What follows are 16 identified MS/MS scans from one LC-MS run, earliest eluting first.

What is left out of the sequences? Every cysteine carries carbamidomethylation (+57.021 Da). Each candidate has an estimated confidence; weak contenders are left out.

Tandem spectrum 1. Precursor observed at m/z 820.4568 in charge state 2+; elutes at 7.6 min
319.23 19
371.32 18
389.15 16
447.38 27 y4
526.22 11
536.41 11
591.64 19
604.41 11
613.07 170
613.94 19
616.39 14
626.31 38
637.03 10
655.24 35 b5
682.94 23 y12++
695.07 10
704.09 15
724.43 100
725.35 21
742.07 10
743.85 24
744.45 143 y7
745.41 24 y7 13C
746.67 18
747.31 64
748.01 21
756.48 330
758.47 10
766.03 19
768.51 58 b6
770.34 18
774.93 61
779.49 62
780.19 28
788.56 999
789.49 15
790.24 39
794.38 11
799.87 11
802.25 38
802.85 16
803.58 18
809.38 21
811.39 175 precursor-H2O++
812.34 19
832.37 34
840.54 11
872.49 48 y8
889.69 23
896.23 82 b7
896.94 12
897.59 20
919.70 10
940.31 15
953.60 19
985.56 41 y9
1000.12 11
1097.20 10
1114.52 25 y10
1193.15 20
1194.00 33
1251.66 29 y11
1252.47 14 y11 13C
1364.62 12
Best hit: M[Oxidation]KLHELKPAEGSRK
Certainty: confident
Calculated mass: 1638.8876 Da
Share of listed intensity explained: 22%
Order taken from the database: M1-K2, P8-E10, G11-K14

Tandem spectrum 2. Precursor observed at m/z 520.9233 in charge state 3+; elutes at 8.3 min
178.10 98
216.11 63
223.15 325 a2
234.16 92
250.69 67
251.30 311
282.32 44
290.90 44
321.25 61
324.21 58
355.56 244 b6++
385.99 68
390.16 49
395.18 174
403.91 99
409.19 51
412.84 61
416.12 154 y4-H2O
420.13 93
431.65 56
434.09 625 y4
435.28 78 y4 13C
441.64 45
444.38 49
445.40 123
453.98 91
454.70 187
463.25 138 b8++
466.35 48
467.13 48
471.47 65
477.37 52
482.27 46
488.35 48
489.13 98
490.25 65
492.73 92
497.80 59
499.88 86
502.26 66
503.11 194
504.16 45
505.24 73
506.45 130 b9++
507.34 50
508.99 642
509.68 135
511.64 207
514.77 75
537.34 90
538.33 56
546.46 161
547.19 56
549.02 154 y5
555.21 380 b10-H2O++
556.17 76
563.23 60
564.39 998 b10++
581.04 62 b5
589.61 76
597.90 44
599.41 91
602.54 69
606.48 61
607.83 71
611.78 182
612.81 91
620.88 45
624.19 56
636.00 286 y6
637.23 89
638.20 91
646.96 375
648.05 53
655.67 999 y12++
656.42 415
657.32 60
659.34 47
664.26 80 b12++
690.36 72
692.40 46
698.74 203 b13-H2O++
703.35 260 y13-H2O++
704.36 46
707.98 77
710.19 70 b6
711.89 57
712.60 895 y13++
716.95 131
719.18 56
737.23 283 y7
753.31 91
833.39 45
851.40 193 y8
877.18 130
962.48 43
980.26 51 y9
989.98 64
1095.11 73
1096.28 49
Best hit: HISKDENTSDLSSK
Certainty: confident
Calculated mass: 1559.7427 Da
Share of listed intensity explained: 47%
Order taken from the database: S3-D5, L11-S12, S13-K14

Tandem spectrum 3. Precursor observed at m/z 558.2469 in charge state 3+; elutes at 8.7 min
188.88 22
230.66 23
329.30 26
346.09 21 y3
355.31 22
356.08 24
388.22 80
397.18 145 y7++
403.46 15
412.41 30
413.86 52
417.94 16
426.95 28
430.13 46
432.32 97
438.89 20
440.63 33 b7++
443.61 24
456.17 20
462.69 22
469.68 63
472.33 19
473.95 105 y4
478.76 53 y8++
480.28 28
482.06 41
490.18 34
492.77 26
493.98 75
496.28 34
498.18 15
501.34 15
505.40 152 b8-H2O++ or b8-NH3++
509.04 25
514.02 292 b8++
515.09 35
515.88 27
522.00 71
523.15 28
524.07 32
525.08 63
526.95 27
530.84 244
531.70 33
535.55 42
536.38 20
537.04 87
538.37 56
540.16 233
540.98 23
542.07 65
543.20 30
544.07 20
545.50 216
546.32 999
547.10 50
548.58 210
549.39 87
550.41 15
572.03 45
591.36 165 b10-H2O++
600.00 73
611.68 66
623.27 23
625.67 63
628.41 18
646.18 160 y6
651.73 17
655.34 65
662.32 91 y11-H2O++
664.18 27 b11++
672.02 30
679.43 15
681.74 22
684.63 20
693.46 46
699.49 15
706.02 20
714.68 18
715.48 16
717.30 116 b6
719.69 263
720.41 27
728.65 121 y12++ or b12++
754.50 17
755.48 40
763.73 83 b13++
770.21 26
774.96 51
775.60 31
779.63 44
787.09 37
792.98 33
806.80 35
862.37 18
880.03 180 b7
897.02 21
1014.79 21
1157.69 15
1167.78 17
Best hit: DTDRDNYM[Oxidation]TAQQAK
Certainty: confident
Calculated mass: 1671.7159 Da
Share of listed intensity explained: 26%
Order taken from the database: D1-N6, T9-A10, Q12-A13

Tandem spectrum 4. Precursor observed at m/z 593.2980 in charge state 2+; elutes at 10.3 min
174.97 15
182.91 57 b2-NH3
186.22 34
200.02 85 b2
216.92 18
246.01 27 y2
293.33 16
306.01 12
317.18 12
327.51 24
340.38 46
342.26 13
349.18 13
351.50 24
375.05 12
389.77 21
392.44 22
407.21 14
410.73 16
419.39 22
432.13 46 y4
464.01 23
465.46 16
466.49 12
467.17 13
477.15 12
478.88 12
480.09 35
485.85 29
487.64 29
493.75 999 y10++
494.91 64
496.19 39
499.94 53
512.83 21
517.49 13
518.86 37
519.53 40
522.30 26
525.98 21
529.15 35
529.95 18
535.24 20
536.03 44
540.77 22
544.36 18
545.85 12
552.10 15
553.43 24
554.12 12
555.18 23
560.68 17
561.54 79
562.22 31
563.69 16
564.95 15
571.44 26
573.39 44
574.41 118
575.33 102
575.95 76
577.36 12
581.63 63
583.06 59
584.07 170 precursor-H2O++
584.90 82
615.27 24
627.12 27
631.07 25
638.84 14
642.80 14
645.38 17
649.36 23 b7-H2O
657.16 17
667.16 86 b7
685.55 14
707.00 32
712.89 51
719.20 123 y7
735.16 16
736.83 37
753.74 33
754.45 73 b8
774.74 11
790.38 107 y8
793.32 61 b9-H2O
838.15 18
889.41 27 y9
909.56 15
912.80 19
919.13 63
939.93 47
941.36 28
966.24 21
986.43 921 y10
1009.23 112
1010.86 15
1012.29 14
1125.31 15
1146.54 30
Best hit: AQPVAEASGEAR
Certainty: confident
Calculated mass: 1184.5786 Da
Share of listed intensity explained: 52%
Order taken from the database: A1-Q2, E6-A7, G9-E10, A11-R12

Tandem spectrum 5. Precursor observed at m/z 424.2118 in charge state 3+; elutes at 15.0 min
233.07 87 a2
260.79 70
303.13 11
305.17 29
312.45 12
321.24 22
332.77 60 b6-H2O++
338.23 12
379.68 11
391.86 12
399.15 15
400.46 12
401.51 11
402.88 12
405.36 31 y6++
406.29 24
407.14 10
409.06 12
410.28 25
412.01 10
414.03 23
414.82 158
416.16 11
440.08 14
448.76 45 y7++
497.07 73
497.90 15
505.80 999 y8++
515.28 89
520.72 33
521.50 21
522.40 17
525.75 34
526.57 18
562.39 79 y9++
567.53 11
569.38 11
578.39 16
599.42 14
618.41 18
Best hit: FINSGYEERR
Certainty: fairly confident
Calculated mass: 1269.6102 Da
Share of listed intensity explained: 60%
Order taken from the database: G5-R10

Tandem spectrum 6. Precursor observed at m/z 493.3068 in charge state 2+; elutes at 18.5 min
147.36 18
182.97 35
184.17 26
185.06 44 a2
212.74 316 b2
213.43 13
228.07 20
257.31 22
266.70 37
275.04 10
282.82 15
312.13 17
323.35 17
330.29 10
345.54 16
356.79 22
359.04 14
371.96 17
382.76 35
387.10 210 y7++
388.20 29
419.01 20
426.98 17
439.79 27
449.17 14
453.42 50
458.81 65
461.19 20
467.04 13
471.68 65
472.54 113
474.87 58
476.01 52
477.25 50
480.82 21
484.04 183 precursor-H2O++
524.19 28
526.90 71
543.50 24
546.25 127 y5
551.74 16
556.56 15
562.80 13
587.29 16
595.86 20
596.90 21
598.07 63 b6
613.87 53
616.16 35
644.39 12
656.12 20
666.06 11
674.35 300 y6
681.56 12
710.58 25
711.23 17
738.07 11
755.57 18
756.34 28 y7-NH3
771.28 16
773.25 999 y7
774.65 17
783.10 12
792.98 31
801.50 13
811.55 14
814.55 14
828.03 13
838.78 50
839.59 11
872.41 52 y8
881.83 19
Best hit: IVVQSALQK
Certainty: confident
Calculated mass: 984.5968 Da
Share of listed intensity explained: 59%
Order taken from the database: S5-A6, L7-K9

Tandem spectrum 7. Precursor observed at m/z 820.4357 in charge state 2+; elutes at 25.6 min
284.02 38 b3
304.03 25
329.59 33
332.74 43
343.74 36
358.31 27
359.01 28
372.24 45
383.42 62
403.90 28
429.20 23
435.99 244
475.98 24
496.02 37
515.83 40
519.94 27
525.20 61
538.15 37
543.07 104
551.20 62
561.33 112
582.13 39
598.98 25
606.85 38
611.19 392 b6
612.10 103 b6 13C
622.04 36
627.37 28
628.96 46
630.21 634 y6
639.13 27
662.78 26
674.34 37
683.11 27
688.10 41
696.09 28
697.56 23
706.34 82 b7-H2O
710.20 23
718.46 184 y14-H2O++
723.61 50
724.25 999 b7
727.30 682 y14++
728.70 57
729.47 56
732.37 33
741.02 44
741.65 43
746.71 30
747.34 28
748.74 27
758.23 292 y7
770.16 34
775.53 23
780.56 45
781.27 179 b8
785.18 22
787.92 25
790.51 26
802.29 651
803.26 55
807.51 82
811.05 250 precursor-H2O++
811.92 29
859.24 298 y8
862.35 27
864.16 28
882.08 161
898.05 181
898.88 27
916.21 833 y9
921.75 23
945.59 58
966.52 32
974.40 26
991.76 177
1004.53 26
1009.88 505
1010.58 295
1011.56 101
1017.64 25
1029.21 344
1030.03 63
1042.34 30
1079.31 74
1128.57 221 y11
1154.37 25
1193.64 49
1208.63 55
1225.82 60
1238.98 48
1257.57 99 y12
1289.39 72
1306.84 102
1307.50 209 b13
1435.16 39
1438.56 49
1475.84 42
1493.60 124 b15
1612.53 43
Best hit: GEPVEVLGTQPTVGEK
Certainty: confident
Calculated mass: 1638.8465 Da
Share of listed intensity explained: 50%
Order taken from the database: G1-E2, P11-V13, G14-E15

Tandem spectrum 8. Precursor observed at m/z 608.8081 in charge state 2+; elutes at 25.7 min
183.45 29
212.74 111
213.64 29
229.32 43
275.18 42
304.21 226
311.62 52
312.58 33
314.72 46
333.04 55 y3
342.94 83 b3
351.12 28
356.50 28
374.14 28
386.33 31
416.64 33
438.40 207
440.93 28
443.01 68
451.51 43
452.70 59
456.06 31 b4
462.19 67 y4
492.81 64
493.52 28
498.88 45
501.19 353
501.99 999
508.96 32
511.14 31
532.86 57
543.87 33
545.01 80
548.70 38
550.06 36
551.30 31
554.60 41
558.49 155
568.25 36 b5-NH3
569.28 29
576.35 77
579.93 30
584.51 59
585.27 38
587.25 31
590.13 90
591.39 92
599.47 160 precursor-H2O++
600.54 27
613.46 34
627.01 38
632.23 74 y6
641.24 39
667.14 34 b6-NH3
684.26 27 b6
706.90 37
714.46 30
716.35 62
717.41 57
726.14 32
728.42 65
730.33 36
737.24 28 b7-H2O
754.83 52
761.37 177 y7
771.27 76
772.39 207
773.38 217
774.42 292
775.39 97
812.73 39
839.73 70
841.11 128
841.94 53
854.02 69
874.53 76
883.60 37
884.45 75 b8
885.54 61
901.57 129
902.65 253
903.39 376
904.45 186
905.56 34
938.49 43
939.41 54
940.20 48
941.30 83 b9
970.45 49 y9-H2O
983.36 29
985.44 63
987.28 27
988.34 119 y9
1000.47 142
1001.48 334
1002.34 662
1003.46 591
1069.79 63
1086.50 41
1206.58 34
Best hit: DINLEVAEGEK
Certainty: fairly confident
Calculated mass: 1215.5983 Da
Share of listed intensity explained: 11%
Order taken from the database: D1-I2, E10-K11

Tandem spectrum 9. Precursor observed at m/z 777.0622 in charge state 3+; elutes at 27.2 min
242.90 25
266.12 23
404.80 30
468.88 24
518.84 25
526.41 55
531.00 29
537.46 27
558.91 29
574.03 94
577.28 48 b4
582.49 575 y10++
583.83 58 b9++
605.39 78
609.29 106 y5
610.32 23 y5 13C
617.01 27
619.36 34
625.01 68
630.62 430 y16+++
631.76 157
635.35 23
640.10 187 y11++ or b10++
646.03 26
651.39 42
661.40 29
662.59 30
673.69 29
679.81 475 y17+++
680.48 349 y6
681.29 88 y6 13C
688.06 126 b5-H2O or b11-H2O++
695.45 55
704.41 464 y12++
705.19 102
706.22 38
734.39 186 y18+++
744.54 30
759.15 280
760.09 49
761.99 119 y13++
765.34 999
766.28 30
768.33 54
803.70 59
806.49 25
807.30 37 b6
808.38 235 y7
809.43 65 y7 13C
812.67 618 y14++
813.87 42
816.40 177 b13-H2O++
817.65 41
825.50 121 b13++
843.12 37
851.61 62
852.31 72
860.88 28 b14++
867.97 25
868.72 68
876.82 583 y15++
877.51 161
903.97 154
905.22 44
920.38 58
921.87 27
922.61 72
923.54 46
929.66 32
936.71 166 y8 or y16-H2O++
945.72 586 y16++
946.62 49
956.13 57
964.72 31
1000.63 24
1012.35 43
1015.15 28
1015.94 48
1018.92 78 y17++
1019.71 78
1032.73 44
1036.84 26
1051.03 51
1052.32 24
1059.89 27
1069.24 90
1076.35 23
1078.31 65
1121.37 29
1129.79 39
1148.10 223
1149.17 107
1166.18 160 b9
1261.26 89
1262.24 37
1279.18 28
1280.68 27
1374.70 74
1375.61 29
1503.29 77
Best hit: EYFHETDEDINKKAHAILR
Certainty: confident
Calculated mass: 2328.1499 Da
Share of listed intensity explained: 55%
Order taken from the database: E8-D9, I10-K12, H15-R19

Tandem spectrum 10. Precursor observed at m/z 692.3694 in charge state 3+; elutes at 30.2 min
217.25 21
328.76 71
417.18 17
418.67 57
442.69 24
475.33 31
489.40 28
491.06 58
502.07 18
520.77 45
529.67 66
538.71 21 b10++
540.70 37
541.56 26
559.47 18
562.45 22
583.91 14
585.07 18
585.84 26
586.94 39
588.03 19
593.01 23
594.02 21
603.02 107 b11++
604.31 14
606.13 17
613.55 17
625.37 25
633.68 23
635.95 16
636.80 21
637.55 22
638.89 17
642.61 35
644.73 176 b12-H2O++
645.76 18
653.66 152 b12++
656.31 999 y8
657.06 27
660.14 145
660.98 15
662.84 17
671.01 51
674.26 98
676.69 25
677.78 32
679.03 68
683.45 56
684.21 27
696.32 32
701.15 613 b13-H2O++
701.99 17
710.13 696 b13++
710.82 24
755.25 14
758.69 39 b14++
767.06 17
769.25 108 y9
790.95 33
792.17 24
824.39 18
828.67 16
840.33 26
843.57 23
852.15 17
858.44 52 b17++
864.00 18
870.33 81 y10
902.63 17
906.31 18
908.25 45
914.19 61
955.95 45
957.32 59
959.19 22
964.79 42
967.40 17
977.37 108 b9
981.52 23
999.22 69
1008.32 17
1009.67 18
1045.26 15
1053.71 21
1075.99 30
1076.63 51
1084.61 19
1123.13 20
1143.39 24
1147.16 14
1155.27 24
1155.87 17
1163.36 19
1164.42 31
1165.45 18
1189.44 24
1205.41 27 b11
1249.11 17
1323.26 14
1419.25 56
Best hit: TFEDRGTGIVETLPGAAGGVK
Certainty: confident
Calculated mass: 2074.0695 Da
Share of listed intensity explained: 55%
Order taken from the database: T1-I9, G15-A17, G18-K21

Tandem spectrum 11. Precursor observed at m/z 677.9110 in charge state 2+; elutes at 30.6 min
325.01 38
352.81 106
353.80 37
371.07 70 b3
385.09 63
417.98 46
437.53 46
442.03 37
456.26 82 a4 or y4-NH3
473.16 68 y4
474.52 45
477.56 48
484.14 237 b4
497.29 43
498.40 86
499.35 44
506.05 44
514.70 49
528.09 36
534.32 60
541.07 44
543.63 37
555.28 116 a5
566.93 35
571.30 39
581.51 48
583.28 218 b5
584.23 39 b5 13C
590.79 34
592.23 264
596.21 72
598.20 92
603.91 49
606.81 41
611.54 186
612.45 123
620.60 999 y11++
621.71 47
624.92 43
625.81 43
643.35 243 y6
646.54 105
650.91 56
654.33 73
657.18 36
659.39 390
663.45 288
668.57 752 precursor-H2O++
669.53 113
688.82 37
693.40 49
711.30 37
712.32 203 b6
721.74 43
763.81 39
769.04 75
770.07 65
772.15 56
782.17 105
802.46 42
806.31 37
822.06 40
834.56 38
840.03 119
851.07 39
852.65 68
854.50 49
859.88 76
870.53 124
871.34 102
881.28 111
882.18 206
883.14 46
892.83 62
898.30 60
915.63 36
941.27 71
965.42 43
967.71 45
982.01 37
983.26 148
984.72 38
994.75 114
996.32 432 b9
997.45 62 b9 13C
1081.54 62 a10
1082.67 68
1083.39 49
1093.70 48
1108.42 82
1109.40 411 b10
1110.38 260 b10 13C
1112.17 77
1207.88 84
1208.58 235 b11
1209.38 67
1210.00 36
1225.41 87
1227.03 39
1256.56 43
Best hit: DRVIVEGINIVK
Certainty: confident
Calculated mass: 1353.7980 Da
Share of listed intensity explained: 43%
Order taken from the database: R2-V3, G7-I8

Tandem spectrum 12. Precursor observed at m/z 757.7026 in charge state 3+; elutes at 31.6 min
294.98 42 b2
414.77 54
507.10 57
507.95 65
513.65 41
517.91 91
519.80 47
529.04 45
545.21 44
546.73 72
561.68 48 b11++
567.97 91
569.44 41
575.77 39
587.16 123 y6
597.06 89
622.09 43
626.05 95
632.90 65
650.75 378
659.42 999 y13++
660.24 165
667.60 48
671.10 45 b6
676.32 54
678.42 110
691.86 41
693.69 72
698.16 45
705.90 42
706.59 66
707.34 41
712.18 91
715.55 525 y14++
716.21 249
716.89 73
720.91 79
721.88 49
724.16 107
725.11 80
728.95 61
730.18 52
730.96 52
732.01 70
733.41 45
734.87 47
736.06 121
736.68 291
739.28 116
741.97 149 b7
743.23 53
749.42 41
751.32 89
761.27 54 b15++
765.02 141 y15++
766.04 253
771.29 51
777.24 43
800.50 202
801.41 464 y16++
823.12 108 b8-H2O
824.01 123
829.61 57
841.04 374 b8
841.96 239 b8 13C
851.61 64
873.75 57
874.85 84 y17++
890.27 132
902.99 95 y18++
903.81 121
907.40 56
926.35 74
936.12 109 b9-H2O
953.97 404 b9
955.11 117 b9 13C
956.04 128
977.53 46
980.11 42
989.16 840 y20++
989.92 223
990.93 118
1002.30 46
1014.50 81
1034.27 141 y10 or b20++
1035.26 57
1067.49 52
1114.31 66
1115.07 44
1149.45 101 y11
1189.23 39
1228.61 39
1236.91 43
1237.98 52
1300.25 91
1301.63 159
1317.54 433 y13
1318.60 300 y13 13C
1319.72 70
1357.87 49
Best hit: M[Oxidation]M[Oxidation]GDGFAVIPADGNIYSPAKGK
Certainty: confident
Calculated mass: 2270.0711 Da
Share of listed intensity explained: 48%
Order taken from the database: G3-D4, P10-A11, D12-I15, S17-K22

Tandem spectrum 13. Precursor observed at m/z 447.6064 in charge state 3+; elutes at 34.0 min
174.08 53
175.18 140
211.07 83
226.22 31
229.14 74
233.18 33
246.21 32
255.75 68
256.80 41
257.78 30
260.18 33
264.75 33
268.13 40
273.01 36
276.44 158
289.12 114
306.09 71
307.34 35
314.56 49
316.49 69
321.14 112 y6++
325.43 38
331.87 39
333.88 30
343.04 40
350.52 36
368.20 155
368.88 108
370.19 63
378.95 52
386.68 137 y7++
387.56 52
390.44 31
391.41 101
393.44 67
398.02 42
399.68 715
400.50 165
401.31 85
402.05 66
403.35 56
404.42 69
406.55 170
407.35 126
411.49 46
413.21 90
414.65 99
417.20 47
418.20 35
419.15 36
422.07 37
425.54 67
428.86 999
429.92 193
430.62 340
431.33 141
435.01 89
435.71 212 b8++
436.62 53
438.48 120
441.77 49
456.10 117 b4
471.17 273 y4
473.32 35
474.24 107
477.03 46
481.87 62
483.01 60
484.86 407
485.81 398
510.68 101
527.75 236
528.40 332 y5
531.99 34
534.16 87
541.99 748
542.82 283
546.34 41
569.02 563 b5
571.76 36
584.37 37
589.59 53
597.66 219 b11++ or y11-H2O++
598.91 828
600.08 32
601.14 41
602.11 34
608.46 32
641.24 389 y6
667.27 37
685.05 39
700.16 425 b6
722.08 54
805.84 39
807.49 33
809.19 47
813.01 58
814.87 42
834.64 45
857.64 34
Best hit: KIDVLMLGPQVK
Certainty: fairly confident
Calculated mass: 1339.7897 Da
Share of listed intensity explained: 22%
Order taken from the database: K1-V4, P9-K12

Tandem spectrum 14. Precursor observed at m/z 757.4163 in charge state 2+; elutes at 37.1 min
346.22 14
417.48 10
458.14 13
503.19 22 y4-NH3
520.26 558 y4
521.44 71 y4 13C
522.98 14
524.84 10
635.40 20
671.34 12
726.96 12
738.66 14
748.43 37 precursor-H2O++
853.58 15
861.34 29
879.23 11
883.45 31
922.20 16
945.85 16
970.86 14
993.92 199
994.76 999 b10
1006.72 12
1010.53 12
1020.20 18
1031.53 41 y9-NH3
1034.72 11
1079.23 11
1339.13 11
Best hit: [Gln->pyro-Glu]-QVLAAGISRDPFTR
Certainty: fairly confident
Calculated mass: 1512.8049 Da
Share of listed intensity explained: 77%
Order taken from the database: Q1-D10, P11-R14

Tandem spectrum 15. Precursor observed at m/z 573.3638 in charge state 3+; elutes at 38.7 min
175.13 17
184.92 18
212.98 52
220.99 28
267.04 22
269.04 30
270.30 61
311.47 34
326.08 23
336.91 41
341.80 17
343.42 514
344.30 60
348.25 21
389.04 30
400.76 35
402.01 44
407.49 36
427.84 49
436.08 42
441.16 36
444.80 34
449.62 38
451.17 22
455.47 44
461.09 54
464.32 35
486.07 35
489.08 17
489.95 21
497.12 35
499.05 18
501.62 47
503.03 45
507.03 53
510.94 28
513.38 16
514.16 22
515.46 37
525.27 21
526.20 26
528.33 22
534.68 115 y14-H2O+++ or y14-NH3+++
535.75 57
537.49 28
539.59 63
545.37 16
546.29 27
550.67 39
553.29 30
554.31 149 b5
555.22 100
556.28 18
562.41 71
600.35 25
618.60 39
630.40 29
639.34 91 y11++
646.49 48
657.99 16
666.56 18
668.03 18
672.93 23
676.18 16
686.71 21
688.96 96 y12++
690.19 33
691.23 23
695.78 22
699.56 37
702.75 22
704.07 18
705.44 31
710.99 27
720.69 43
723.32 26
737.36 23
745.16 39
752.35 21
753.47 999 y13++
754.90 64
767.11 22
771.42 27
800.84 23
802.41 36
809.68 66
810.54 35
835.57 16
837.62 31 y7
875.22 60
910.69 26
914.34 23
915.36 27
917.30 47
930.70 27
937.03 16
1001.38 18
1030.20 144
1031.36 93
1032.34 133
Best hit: VLEVLDLVGLKHKVR
Certainty: confident
Calculated mass: 1717.0614 Da
Share of listed intensity explained: 28%
Order taken from the database: V1-L2, D6-V8, G9-R15

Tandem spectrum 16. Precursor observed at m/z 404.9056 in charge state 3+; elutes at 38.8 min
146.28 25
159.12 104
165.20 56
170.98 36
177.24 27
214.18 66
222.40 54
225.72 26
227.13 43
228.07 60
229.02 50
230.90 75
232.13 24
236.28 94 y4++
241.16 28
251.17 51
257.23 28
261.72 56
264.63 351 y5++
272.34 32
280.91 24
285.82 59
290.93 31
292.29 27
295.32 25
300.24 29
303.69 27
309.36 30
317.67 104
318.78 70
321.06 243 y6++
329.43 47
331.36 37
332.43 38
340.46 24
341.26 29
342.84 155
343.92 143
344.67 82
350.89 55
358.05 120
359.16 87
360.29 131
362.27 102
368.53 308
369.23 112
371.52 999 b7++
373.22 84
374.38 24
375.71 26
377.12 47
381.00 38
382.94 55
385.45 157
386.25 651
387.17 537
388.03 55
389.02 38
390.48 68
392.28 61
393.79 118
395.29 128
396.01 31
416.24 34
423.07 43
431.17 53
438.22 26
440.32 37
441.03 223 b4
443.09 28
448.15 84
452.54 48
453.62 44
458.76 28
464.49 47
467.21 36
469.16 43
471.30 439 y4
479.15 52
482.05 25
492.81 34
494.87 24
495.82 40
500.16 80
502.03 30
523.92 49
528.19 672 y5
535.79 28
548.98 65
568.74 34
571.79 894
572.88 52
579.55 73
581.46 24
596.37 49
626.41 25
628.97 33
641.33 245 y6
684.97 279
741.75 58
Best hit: IDVLMLGPQVK
Certainty: confident
Calculated mass: 1211.6948 Da
Share of listed intensity explained: 31%
Order taken from the database: I1-L4, P8-K11

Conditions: Derived from Trichococcus patagoniensis. The sample: strain: DSM 18806T; material: cells; treatment: growth at 0 °C; extract: French press lysate, in-gel tryptic digest; fraction: gel slice d. Cleaved with trypsin. These are CID spectra acquired on LTQ Orbitrap. The fragment scans are low resolution (about ±0.5 m/z).